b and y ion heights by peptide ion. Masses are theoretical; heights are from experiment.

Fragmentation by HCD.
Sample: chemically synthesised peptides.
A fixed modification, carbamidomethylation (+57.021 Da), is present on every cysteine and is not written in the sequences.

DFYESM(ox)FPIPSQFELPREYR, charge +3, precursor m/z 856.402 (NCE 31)
	[175.119, 30] y1
	[263.103, 180] b2
	[338.182, 130] y2
	[417.235, 10] y6 2+
	[426.166, 90] b3
	[555.209, 40] b4
	[642.241, 30] b5
	[711.362, 529] y11 2+
	[767.904, 60] y12 2+
	[816.431, 999] y13 2+
	[833.463, 30] y6
	[889.965, 350] y14 2+
	[963.483, 110] y15 2+
	[1006.999, 240] y16 2+
	[1071.520, 130] y17 2+
	[1153.052, 30] y18 2+
	[1421.717, 30] y11

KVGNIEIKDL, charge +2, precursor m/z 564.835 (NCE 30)
	[132.102, 118] y1
	[228.171, 88] b2
	[247.129, 338] y2
	[285.192, 15] b3
	[321.184, 15] b6 2+
	[375.224, 382] y3
	[399.235, 73] b4
	[441.774, 29] b8 2+
	[488.308, 176] y4
	[499.287, 999] b9 2+
	[512.319, 88] b5
	[617.350, 73] y5
	[641.362, 264] b6
	[730.435, 44] y6
	[754.446, 514] b7
	[844.477, 15] y7
	[882.541, 191] b8
	[901.499, 250] y8
	[997.568, 73] b9
	[1000.567, 147] y9

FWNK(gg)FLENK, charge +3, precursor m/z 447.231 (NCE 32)
	[147.113, 340] y1
	[252.145, 40] y4 2+
	[261.156, 999] y2
	[325.679, 30] y5 2+
	[334.155, 559] b2
	[390.198, 470] y3
	[446.748, 100] y6 2+
	[448.198, 140] b3
	[503.282, 979] y4
	[650.351, 749] y5
	[690.336, 110] b4
	[892.489, 140] y6
	[1006.532, 60] y7

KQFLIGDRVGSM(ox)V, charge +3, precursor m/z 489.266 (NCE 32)
	[118.086, 360] y1
	[257.161, 133] b2
	[265.122, 67] y2
	[315.702, 13] b5 2+
	[404.229, 186] b3
	[479.777, 107] b8 2+
	[517.313, 639] b4
	[529.311, 40] b9 2+
	[557.822, 200] b10 2+
	[601.338, 999] b11 2+
	[630.397, 173] b5
	[674.856, 320] b12 2+
	[779.372, 13] y7
	[802.446, 13] b7
	[836.393, 186] y8
	[949.477, 13] y9

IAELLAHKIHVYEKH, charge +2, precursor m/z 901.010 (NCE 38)
	[156.077, 999] y1
	[185.128, 300] b2
	[284.172, 100] y2
	[314.171, 539] b3
	[413.214, 40] y3
	[427.255, 170] b4
	[540.339, 40] b5
	[576.278, 60] y4
	[611.376, 40] b6
	[675.346, 60] y5
	[748.435, 50] b7
	[812.405, 80] y6
	[876.530, 140] b8
	[989.614, 70] b9
	[1053.584, 40] y8
	[1126.673, 50] b10
	[1190.643, 40] y9
	[1261.680, 50] y10

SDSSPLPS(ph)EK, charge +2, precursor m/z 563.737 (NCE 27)
	[147.113, 90] y1
	[203.066, 569] b2
	[276.155, 20] y2
	[290.098, 170] b3
	[375.675, 220] y6 2+
	[377.130, 80] b4
	[419.191, 30] y7 2+
	[443.154, 30] y3
	[474.183, 40] b5
	[520.221, 20] y9 2+
	[540.207, 320] y4
	[587.267, 80] b6
	[750.343, 999] y6
	[837.375, 170] y7
	[924.407, 310] y8

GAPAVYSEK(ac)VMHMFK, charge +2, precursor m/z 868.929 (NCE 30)
	[129.066, 20] b2
	[147.113, 190] y1
	[226.119, 490] b3
	[294.181, 290] y2
	[297.156, 999] b4
	[396.224, 659] b5
	[425.222, 250] y3
	[559.287, 130] b6
	[562.281, 370] y4
	[589.788, 30] y9 2+
	[693.321, 320] y5
	[756.373, 50] y12 2+
	[792.390, 170] y6
	[804.899, 140] y13 2+
	[962.495, 130] y7
	[1091.538, 110] y8
	[1178.570, 420] y9
	[1341.633, 400] y10
	[1440.701, 50] y11
	[1443.676, 30] b13

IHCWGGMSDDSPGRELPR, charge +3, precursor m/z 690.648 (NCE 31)
	[175.119, 30] y1
	[251.150, 440] b2
	[272.172, 30] y2
	[385.256, 40] y3
	[411.181, 170] b3
	[456.257, 340] y8 2+
	[513.770, 160] y9 2+
	[597.260, 10] b4
	[614.799, 20] y11 2+
	[680.320, 10] y12 2+
	[708.830, 60] y13 2+
	[737.341, 300] y14 2+
	[830.381, 460] y15 2+
	[910.396, 999] y16 2+
	[1026.533, 10] y9